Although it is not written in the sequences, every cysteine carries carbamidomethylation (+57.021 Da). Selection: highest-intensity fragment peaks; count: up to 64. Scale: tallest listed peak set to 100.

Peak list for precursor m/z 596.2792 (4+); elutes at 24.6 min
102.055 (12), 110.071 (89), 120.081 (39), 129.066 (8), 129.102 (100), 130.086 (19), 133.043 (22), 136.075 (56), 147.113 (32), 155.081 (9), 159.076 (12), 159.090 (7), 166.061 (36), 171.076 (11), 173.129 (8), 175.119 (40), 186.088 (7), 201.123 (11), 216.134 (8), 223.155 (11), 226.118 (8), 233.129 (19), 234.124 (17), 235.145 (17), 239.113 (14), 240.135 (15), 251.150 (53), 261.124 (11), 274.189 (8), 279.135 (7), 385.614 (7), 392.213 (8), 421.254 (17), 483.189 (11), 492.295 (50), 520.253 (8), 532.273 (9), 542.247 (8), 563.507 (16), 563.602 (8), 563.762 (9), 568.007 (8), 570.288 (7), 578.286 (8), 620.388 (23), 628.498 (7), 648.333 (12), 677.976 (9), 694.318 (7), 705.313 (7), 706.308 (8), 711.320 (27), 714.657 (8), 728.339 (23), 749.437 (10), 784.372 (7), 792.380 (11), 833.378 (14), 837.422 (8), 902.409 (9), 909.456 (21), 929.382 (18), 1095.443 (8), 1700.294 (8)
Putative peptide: IHTGERPYECTECEKAFVR (prob. 99%)
PTMs: only the fixed ones | Elemental formula: C101H156N30O33S2 | Monoisotopic mass: 2381.0893 Da | Precursor error: -0.7 ppm | Intensity explained: 50% | Bond coverage: 10 of 18 | Residues the ladder does not order: T3-C10, T11-E12
Explained peaks: 175.119 [y1], 274.189 [y2], 421.254 [y3], 492.295 [y4], 620.388 [y5], 749.437 [y6], 909.456 [y7], 570.288 [y9++], 711.320 [y17+++], 568.007 [y18++++], 251.150 [b2], 706.308 [y11-NH3++], 520.253 [b5-H2O], 223.155 [a2], 159.076 [TG internal], 233.129 [PY-CO internal], 239.113 [HT internal], 261.124 [PY internal], 102.055 [imm. E], 110.071 [imm. H], 120.081 [imm. F], 133.043 [imm. C(cam)], 136.075 [imm. Y]

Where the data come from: Experimental condition: run type: standard. Fragmentation | HCD. Sample: chemically synthesised peptides.